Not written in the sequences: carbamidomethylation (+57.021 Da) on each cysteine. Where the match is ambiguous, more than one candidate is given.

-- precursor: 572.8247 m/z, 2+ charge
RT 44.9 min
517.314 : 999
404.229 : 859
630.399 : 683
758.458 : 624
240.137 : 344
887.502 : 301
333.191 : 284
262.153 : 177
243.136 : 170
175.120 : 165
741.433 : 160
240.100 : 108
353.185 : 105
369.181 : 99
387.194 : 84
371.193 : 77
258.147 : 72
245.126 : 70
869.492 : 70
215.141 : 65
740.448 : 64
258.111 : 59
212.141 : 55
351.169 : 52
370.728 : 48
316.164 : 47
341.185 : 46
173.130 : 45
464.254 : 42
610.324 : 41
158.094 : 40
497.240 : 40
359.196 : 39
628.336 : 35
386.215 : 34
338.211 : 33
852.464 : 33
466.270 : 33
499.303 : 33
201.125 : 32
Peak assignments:
mz,ion
175.120,y1
262.153,y2
333.191,y3
404.229,y4
517.314,y5
630.399,y6
758.458,y7
887.502,y8
258.147,b3
387.194,b4
628.336,b6
158.094,y1-17
245.126,y2-17
316.164,y3-17
386.215,y4-18
499.303,y5-18
740.448,y7-18
741.433,y7-17
370.728,y7-18(2+)
869.492,y8-18
240.137,b3-18
369.181,b4-18
497.240,b5-18
610.324,b6-18
359.196,a4
173.130,internal SL-28
201.125,internal SL
215.141,internal LE-28
240.100,internal EQ-18
243.136,internal LE
258.111,internal EQ
353.185,internal LEQ-18
371.193,internal LEQ
Proposed peptides: {"GSLEQLIAASR": "99%"}
Molecular formula: C48H85N15O17; Mass error: +8.8 ppm; Stretches of unproven order: G1-L3

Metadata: This one is from Homo sapiens. The spectra were recorded with HCD fragmentation.